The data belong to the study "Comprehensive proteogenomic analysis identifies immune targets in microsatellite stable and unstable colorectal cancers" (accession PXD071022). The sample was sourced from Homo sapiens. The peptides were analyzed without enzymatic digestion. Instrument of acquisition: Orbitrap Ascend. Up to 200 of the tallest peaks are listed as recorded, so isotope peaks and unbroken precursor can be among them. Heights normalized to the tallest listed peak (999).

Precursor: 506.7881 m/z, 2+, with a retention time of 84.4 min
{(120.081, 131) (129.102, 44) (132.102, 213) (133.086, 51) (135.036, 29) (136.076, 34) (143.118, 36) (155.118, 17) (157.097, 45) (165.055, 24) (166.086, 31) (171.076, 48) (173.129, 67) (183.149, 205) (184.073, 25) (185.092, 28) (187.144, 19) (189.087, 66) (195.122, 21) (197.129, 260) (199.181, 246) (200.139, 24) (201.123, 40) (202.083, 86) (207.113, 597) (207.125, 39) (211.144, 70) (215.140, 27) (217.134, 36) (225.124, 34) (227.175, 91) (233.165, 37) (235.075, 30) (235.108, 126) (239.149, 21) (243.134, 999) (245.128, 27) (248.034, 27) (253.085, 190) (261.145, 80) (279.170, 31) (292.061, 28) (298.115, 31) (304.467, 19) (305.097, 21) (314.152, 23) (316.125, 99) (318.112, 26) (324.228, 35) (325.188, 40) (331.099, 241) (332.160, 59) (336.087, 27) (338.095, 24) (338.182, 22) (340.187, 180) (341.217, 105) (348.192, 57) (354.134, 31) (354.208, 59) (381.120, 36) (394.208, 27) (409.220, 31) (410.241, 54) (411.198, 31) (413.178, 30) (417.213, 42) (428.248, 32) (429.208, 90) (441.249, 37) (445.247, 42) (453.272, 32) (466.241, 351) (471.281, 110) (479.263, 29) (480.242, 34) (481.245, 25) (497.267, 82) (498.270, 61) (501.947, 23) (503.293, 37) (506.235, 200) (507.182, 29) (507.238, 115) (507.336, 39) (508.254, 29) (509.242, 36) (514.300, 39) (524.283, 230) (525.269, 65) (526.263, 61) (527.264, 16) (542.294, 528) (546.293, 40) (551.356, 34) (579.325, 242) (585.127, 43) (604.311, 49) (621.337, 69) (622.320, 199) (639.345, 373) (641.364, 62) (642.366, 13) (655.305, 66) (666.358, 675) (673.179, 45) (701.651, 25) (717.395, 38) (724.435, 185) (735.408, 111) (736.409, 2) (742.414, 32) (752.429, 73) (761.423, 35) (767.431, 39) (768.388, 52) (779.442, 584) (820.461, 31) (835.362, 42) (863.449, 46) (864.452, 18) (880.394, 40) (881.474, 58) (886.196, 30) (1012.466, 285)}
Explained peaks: y1 at 132.102, y2 at 261.145, y4 at 471.281, b2 at 227.175, b3 at 341.217, b4 at 428.248, b5 at 542.294, b6 at 639.345, b7 at 752.429, b8 at 881.474, y2-H2O at 243.134, y4-H2O at 453.272, y7-H2O at 768.388, b4-H2O at 410.241, b5-H2O at 524.283, b5-NH3 at 525.269, b6-H2O at 621.337, b6-NH3 at 622.320, b7-NH3 at 735.408, a2 at 199.181, a5 at 514.300, a7 at 724.435, NSN-H2O internal at 298.115, NSN internal at 316.125, NPI internal at 325.188, PIE internal at 340.187, NSNP internal at 413.178, INSN internal at 429.208, b7-NH3 M+1 at 736.409
Possible identities:
1. IINSNPIEL (firm)
Formula: C45H77N11O15
Theoretical neutral mass: 1011.5601 Da
Cleavages seen: 7 of 8
Organism: Homo sapiens
Order taken from the database: none